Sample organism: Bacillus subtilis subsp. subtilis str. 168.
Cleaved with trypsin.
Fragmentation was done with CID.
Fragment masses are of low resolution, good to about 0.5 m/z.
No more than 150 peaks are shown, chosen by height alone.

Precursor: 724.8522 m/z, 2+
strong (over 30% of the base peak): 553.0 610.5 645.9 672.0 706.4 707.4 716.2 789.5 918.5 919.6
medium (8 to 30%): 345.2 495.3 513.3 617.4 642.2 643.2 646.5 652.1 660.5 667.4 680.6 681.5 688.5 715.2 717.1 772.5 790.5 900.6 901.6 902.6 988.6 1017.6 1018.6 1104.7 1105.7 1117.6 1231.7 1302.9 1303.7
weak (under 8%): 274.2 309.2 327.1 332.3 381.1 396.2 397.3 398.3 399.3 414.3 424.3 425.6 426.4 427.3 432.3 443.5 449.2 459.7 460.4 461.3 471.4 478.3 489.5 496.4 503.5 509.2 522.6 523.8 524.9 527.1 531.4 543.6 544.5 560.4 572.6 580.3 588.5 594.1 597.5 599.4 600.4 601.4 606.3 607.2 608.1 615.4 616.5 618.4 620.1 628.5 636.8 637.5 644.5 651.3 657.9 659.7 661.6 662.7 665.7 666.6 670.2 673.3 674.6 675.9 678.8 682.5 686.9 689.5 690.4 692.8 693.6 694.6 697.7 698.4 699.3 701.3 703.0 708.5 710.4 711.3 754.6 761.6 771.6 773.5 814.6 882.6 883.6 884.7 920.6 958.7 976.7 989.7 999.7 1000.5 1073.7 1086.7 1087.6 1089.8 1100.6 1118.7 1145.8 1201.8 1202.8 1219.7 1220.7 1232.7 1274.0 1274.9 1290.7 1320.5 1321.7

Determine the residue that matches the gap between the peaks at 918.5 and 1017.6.
The peaks are 99.1 apart, matching valine (V) with residue mass 99.1.

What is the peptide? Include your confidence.
SAADSVETARENAK, probability 99%

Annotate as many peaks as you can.
y3 332.3, b4 345.2, b5-H2O 414.3, b5 432.3, y4 461.3, b6-H2O 513.3, b6 531.4, y10++ 553.0, y5-H2O 599.4, y5-NH3 600.4, y11++ 610.5, y5 617.4, y5 isotope 618.4, y12++ 645.9, b13++ 652.1, b7 660.5, y13++ 681.5, y6 688.5, y6 isotope 689.5, precursor-H2O++ 716.2, y7-NH3 772.5, y7-NH3 isotope 773.5, y7 789.5, y7 isotope 790.5, y8-H2O 900.6, y8-NH3 901.6, y8-NH3 isotope 902.6, y8 918.5, y8 isotope 919.6, b10 988.6, b10 isotope 989.7, y9 1017.6, y9 isotope 1018.6, y10-H2O 1086.7, y10-NH3 1087.6, b11-NH3 1100.6, y10 1104.7, y10 isotope 1105.7, b11 1117.6, b11 isotope 1118.7, y11 1219.7, y11 isotope 1220.7, b12 1231.7, b12 isotope 1232.7, y12 1290.7

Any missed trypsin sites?
The number of missed sites is 1: after R10.